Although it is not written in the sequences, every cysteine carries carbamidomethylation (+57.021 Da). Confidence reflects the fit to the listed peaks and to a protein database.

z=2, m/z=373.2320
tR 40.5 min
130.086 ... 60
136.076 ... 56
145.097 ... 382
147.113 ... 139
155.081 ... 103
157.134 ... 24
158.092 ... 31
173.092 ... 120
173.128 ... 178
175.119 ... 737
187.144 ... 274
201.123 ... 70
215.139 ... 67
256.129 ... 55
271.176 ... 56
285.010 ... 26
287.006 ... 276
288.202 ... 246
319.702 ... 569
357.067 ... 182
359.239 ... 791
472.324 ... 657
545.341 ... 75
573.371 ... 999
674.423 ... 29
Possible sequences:
  ATTLALR [almost certain]
Modifications: none | Calculated mass: 744.4494 Da | Matched intensity: 73% | Observed mass: 744.449 Da
Assignments: 175.119 [y1+], 288.202 [y2+], 359.239 [y3+], 472.324 [y4+], 573.371 [y5+], 674.423 [y6+], 173.092 [b2+], 158.092 [y1-NH3+], 271.176 [y2-NH3+], 155.081 [b2-H2O+], 256.129 [b3-H2O+], 145.097 [a2+], 187.144 [TL-CO internal], 215.139 [TL internal]

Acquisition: Protein digestion was performed with trypsin. Analysis was carried out on Q Exactive.